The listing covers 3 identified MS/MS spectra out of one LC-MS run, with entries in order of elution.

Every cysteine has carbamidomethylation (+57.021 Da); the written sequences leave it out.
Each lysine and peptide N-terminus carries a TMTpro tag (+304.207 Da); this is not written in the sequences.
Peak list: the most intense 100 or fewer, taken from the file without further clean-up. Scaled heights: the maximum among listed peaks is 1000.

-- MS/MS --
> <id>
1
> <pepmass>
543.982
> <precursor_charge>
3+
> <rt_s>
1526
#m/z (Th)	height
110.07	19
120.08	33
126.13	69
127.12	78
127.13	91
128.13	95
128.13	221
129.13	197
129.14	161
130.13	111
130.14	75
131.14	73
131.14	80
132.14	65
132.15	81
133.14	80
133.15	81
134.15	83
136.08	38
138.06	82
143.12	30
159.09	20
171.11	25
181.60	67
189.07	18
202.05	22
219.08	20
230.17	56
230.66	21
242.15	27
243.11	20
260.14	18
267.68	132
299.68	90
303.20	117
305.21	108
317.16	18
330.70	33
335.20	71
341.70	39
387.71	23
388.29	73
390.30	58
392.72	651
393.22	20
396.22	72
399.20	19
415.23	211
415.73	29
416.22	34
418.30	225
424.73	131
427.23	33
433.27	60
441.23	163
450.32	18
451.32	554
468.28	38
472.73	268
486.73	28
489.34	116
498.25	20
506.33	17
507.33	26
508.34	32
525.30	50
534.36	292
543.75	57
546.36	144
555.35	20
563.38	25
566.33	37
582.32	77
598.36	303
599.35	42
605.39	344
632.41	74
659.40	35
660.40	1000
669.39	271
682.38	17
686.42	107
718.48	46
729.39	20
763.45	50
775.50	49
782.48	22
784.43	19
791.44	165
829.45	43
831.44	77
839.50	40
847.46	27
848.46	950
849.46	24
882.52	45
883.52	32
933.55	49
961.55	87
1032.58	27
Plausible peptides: {"IAGNMGLAM(+15.99)K": "99%"}
Explained intensity: 70%
Backbone bonds with an ion: 9 of 9
Residues whose order the peaks leave open: none
Fragment matches:
| m/z | ion |
|---|---|
| 126.13 | reporter ion |
| 127.12 | reporter ion |
| 127.13 | reporter ion |
| 128.13 | reporter ion |
| 128.13 | reporter ion |
| 129.13 | reporter ion |
| 129.14 | reporter ion |
| 130.13 | reporter ion |
| 130.14 | reporter ion |
| 131.14 | reporter ion |
| 131.14 | reporter ion |
| 132.14 | reporter ion |
| 132.15 | reporter ion |
| 133.14 | reporter ion |
| 133.15 | reporter ion |
| 134.15 | reporter ion |
| 143.12 | int. GL-CO |
| 171.11 | int. GL |
| 189.07 | int. MG |
| 219.08 | int. AM(+15.99) |
| 242.15 | int. GLA |
| 243.11 | int. AGN |
| 267.68 | y2-CH4SO++ |
| 299.68 | y2++ |
| 303.20 | y3-CH4SO++ |
| 305.21 | tag ion |
| 335.20 | y3++ |
| 390.30 | a1 |
| 418.30 | b1 |
| 451.32 | y1 |
| 489.34 | b2 |
| 534.36 | y2-CH4SO |
| 546.36 | b3 |
| 598.36 | y2 |
| 605.39 | y3-CH4SO |
| 632.41 | a4 |
| 660.40 | b4 |
| 669.39 | y3 |
| 718.48 | y4-CH4SO |
| 763.45 | a5 |
| 775.50 | y5-CH4SO |
| 782.48 | y4 |
| 791.44 | b5 |
| 831.44 | b6-NH3 |
| 839.50 | y5 |
| 848.46 | b6 |
| 849.46 | b6 M+1 |
| 933.55 | a7 |
| 961.55 | b7 |
| 1032.58 | b8 |

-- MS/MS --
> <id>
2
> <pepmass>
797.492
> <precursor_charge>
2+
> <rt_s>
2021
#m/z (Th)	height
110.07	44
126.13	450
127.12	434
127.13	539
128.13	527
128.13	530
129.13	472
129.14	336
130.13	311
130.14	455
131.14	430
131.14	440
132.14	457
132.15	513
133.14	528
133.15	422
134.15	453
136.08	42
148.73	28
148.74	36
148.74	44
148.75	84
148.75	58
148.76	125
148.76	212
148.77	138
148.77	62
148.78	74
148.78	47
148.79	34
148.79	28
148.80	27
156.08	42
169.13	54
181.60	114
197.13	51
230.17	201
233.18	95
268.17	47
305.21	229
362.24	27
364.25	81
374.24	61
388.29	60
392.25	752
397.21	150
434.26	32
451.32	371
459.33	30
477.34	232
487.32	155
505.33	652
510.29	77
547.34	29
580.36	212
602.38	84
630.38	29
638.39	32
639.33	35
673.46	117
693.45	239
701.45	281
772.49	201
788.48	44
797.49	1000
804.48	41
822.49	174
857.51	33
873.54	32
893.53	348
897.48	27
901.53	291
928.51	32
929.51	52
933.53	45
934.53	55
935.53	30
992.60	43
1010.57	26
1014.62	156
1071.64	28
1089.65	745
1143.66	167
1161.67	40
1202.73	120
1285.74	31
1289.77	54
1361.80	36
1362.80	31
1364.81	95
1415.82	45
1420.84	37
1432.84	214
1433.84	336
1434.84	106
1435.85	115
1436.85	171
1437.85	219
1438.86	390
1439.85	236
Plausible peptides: {"SLPVAEIEK": "99%"}
Explained intensity: 77%
Backbone bonds with an ion: 8 of 8
Residues whose order the peaks leave open: none
Fragment matches:
| m/z | ion |
|---|---|
| 126.13 | reporter ion |
| 127.12 | reporter ion |
| 127.13 | reporter ion |
| 128.13 | reporter ion |
| 128.13 | reporter ion |
| 129.13 | reporter ion |
| 129.14 | reporter ion |
| 130.13 | reporter ion |
| 130.14 | reporter ion |
| 131.14 | reporter ion |
| 131.14 | reporter ion |
| 132.14 | reporter ion |
| 132.15 | reporter ion |
| 133.14 | reporter ion |
| 133.15 | reporter ion |
| 134.15 | reporter ion |
| 169.13 | int. PV-CO |
| 197.13 | int. PV |
| 268.17 | int. PVA |
| 305.21 | tag ion |
| 364.25 | a1 |
| 392.25 | b1 |
| 397.21 | int. PVAE |
| 451.32 | y1 |
| 477.34 | a2 |
| 487.32 | b2-H2O |
| 505.33 | b2 |
| 510.29 | int. PVAEI |
| 580.36 | y2 |
| 602.38 | b3 |
| 639.33 | int. PVAEIE |
| 673.46 | a4 |
| 693.45 | y3 |
| 701.45 | b4 |
| 772.49 | b5 |
| 788.48 | p-H2O++ |
| 797.49 | p++ |
| 804.48 | y4-H2O |
| 822.49 | y4 |
| 873.54 | a6 |
| 893.53 | y5 |
| 901.53 | b6 |
| 992.60 | y6 |
| 1014.62 | b7 |
| 1071.64 | y7-H2O |
| 1089.65 | y7 |
| 1143.66 | b8 |
| 1202.73 | y8 |

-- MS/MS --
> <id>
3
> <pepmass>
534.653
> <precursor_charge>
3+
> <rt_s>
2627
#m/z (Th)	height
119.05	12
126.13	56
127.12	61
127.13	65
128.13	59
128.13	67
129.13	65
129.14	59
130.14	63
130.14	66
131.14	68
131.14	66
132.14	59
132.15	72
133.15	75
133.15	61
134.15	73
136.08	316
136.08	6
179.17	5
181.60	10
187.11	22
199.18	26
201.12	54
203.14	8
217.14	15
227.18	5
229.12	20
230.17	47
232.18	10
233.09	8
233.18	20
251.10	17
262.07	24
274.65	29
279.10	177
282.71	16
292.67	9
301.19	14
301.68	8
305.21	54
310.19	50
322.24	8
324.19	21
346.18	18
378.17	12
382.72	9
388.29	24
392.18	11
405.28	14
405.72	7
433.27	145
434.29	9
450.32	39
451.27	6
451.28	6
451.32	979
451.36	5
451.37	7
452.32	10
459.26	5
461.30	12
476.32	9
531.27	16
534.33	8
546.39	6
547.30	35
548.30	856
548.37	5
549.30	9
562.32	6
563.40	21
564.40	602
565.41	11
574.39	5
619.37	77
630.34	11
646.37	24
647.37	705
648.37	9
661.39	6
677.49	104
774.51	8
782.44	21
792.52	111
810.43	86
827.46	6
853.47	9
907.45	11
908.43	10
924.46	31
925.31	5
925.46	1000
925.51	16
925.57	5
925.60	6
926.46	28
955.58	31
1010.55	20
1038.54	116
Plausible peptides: {"QDVYDLLK": "99%"}
Explained intensity: 91%
Backbone bonds with an ion: 7 of 7
Residues whose order the peaks leave open: none
Fragment matches:
| m/z | ion |
|---|---|
| 126.13 | reporter ion |
| 127.12 | reporter ion |
| 127.13 | reporter ion |
| 128.13 | reporter ion |
| 128.13 | reporter ion |
| 129.13 | reporter ion |
| 129.14 | reporter ion |
| 130.14 | reporter ion |
| 130.14 | reporter ion |
| 131.14 | reporter ion |
| 131.14 | reporter ion |
| 132.14 | reporter ion |
| 132.15 | reporter ion |
| 133.15 | reporter ion |
| 133.15 | reporter ion |
| 134.15 | reporter ion |
| 136.08 | immonium Y |
| 199.18 | int. LL-CO |
| 201.12 | int. DL-CO |
| 227.18 | int. LL |
| 229.12 | int. DL |
| 251.10 | int. YD-CO |
| 279.10 | int. YD |
| 282.71 | y2++ |
| 305.21 | tag ion |
| 378.17 | int. DVY |
| 392.18 | int. YDL |
| 405.28 | a1 |
| 433.27 | b1 |
| 434.29 | y1-NH3 |
| 451.32 | y1 |
| 452.32 | y1 M+1 |
| 531.27 | b2-NH3 |
| 546.39 | y2-H2O |
| 548.30 | b2 |
| 549.30 | b2 M+1 |
| 564.40 | y2 |
| 565.41 | y2 M+1 |
| 619.37 | a3 |
| 630.34 | b3-NH3 |
| 647.37 | b3 |
| 648.37 | b3 M+1 |
| 677.49 | y3 |
| 774.51 | y4-H2O |
| 782.44 | a4 |
| 792.52 | y4 |
| 810.43 | b4 |
| 907.45 | b5-H2O |
| 908.43 | b5-NH3 |
| 925.46 | b5 |
| 955.58 | y5 |
| 1010.55 | a6 |
| 1038.54 | b6 |

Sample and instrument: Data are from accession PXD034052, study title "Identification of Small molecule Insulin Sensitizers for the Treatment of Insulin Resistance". The sample was taken from Mus musculus. Experimental condition: multiplex: pooled TMTpro-16plex channels of mixed experimental conditions. Proteolysis: trypsin. Recorded with HCD fragmentation (instrument: Orbitrap Eclipse).